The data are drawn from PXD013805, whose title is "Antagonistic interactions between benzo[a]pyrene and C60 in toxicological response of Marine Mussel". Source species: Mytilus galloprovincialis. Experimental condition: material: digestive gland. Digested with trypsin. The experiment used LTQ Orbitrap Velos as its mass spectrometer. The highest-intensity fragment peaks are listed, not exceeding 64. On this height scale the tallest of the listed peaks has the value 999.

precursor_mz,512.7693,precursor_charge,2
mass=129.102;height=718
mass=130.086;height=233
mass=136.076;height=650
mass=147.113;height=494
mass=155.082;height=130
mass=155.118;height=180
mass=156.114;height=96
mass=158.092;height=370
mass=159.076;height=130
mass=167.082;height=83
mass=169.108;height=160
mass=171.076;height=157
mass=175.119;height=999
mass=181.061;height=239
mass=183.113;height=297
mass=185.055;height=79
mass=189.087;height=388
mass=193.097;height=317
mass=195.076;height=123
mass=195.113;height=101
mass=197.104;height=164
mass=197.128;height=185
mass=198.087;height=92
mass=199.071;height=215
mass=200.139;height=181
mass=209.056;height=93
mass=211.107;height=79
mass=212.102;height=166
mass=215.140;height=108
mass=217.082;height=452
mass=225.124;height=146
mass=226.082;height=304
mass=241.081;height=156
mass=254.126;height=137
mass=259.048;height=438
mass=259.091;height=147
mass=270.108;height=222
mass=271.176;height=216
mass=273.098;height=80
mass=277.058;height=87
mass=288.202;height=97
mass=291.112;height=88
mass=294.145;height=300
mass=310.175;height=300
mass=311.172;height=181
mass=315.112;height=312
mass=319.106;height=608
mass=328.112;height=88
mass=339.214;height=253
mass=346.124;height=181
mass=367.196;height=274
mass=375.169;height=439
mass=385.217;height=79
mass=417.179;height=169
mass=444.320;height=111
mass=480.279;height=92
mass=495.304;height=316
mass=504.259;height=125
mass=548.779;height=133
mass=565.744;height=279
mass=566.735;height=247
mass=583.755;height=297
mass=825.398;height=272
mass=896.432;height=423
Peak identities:
| m/z | ion |
|---|---|
| 129.10 | y1-H2O |
| 130.09 | y1-NH3 |
| 136.08 | imm. Y |
| 147.11 | y1 |
| 183.11 | b2-NH3 |
| 200.14 | b2 |
| 310.18 | y2 |
| 328.11 | SEE-H2O internal |
| 346.12 | SEE internal |
| 367.20 | y3 |
| 480.28 | y4 |
| 504.26 | precursor-NH3(2+) |
| 825.40 | y7 |
| 896.43 | y8 |
Top hit: KASEELGYK, 0.99
Modified residues: none; Mass error: +0.4 ppm; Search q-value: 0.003; Measured neutral mass: 1023.524 Da